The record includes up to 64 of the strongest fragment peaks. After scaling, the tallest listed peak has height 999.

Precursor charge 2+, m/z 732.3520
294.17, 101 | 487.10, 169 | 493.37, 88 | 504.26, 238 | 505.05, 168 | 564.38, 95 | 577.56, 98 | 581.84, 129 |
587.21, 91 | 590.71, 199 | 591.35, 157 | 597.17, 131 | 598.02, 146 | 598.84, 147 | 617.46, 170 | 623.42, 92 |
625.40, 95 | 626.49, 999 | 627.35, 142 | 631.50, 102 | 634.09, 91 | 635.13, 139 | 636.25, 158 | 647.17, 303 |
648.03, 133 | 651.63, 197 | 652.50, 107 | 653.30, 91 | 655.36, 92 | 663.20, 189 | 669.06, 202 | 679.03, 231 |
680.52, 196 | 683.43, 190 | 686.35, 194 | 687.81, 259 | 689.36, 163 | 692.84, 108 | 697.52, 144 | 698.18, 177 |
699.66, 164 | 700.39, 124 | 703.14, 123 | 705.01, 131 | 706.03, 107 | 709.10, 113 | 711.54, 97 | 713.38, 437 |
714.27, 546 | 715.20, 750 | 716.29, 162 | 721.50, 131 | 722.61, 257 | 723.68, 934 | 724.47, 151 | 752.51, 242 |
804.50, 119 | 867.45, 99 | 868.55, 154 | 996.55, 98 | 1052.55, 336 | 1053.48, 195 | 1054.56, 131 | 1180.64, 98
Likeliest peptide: VLAQGQDTSAC[Carbamidomethyl]ASR, confident, 99%
Theoretical neutral mass: 1462.6834 Da
Error: +4.1 ppm
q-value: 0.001
Protein: Hypothetical_protein_-_conserved (LINF_330011300, A0A6L0XMQ7)
Organism: Leishmania infantum
Neutral mass: 1462.689 Da
Labelled peaks:
294.17, 101 "?" | 487.10, 169 "?" | 493.37, 88 "y4" | 504.26, 238 "?" | 505.05, 168 "?" | 564.38, 95 "y5" | 577.56, 98 "?" | 581.84, 129 "?" |
587.21, 91 "?" | 590.71, 199 "?" | 591.35, 157 "?" | 597.17, 131 "?" | 598.02, 146 "?" | 598.84, 147 "?" | 617.46, 170 "?" | 623.42, 92 "?" |
625.40, 95 "?" | 626.49, 999 "y12(2+)" | 627.35, 142 "?" | 631.50, 102 "?" | 634.09, 91 "?" | 635.13, 139 "?" | 636.25, 158 "?" | 647.17, 303 "?" |
648.03, 133 "?" | 651.63, 197 "?" | 652.50, 107 "?" | 653.30, 91 "?" | 655.36, 92 "?" | 663.20, 189 "?" | 669.06, 202 "?" | 679.03, 231 "?" |
680.52, 196 "?" | 683.43, 190 "?" | 686.35, 194 "?" | 687.81, 259 "?" | 689.36, 163 "?" | 692.84, 108 "?" | 697.52, 144 "?" | 698.18, 177 "?" |
699.66, 164 "?" | 700.39, 124 "?" | 703.14, 123 "?" | 705.01, 131 "?" | 706.03, 107 "?" | 709.10, 113 "?" | 711.54, 97 "?" | 713.38, 437 "?" |
714.27, 546 "?" | 715.20, 750 "?" | 716.29, 162 "?" | 721.50, 131 "?" | 722.61, 257 "?" | 723.68, 934 "precursor-H2O(2+)" | 724.47, 151 "?" | 752.51, 242 "y7" |
804.50, 119 "?" | 867.45, 99 "y8" | 868.55, 154 "?" | 996.55, 98 "?" | 1052.55, 336 "y10" | 1053.48, 195 "y10+i" | 1054.56, 131 "?" | 1180.64, 98 "y11"

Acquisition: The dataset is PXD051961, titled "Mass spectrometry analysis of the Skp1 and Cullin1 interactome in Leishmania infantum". The sample was sourced from Leishmania infantum. Sample details: material: promastigote cells; genotype: 3xmyc-mCherry::CUL1 tagged; treatment: anti-myc pull-down, bait CUL1; extract: anti-myc immunoprecipitate, on-bead tryptic digest. The protein sample was treated with trypsin for digestion. Note that the data were acquired on LTQ Orbitrap Velos with CID fragmentation. Fragments were measured at unit resolution, so match them within 0.5 m/z.